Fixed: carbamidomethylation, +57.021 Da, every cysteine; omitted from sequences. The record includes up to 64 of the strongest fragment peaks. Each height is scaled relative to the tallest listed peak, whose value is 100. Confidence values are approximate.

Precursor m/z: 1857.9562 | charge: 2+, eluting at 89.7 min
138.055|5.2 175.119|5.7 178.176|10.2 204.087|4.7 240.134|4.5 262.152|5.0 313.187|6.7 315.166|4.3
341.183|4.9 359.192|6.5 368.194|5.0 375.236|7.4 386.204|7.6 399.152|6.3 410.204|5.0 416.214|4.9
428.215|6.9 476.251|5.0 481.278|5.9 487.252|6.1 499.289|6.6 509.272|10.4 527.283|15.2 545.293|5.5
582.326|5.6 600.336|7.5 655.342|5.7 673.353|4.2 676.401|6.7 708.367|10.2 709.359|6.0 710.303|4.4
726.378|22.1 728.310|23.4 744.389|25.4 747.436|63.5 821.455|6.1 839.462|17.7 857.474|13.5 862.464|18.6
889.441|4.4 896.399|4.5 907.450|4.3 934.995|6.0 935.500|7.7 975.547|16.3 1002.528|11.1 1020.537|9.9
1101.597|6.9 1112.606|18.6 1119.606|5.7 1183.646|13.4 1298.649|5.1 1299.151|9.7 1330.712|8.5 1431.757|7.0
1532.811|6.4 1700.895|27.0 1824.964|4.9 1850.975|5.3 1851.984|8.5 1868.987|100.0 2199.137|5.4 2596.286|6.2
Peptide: GSITSVQAIYVPADDLTDPAPATTFAHLDATTVLSR
Assignment confidence: high
Modified residues: none
Share of listed intensity explained: 79%
Fragment ions: 175.12 (y1), 240.13 (b3-H2O), 262.15 (y2), 313.19 (internal QAI), 315.17 (internal SVQ), 341.18 (b4-H2O), 359.19 (b4), 375.24 (y3), 386.20 (internal SVQA), 399.15 (internal PADD), 416.21 (internal TSVQ), 428.22 (b5-H2O), 476.25 (internal QAIY), 527.28 (b6-H2O), 545.29 (b6), 655.34 (b7-H2O), 673.35 (b7), 676.40 (y6), 726.38 (b8-H2O), 744.39 (b8), 747.44 (y7), 839.46 (b9-H2O), 857.47 (b9), 862.46 (y8), 935.00 (y18++), 935.50 (y18++ iso1), 975.55 (y9), 1002.53 (b10-H2O), 1020.54 (b10), 1101.60 (b11-H2O), 1112.61 (y10), 1119.61 (b11), 1183.65 (y11), 1298.65 (y25++), 1299.15 (y25++ iso1), 1330.71 (y12), 1431.76 (y13), 1532.81 (y14), 1700.90 (y16), 1850.98 (y18-H2O), 1851.98 (y18-H2O iso1), 1868.99 (y18), 2596.29 (y25)

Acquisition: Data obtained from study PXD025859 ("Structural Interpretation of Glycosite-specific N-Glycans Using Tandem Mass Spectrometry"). The digest was prepared with trypsin. Peptides were fragmented with HCD and the spectra were recorded on Orbitrap Fusion Lumos.